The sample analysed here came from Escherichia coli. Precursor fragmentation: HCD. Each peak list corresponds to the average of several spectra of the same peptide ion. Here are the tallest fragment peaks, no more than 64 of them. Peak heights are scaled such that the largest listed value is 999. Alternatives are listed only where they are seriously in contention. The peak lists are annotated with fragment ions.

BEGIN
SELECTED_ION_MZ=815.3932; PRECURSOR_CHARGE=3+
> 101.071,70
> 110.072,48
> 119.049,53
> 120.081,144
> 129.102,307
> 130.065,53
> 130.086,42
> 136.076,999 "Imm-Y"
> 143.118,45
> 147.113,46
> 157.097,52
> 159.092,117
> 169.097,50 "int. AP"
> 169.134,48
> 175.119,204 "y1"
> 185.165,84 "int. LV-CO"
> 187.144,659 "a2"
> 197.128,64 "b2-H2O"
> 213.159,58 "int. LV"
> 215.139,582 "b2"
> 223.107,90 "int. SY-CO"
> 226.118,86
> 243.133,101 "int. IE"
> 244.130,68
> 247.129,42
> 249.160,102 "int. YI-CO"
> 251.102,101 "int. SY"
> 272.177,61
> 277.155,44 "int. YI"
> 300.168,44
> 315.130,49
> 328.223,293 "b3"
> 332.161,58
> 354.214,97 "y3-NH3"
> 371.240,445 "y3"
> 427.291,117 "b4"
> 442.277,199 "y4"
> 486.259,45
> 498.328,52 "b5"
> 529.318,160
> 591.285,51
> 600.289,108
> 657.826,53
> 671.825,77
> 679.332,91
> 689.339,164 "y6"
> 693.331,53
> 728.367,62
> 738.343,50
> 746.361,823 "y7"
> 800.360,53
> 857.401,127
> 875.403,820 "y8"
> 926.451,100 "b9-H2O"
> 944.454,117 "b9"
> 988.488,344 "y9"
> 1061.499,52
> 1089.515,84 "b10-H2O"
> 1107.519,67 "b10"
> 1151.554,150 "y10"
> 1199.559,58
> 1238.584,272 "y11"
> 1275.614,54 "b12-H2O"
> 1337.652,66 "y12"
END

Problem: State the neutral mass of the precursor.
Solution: The m/z less the proton mass (1.00728), all multiplied by 3, is 2443.158 Da.

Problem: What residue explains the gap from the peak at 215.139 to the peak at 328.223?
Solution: The two peaks differ by 113.084; this matches leucine or isoleucine (L/I), residue mass 113.084.

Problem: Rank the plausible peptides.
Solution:
  TILVADEDSYVSYIEGC[Carbamidomethyl]SAPVR (prob. 99%)

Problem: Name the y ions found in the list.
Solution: y1, y3, y4, y6, y7, y8, y9, y10, y11 and y12.

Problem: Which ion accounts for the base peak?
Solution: The ion Imm-Y gives the peak at m/z 136.076; it corresponds to the immonium ion of tyrosine.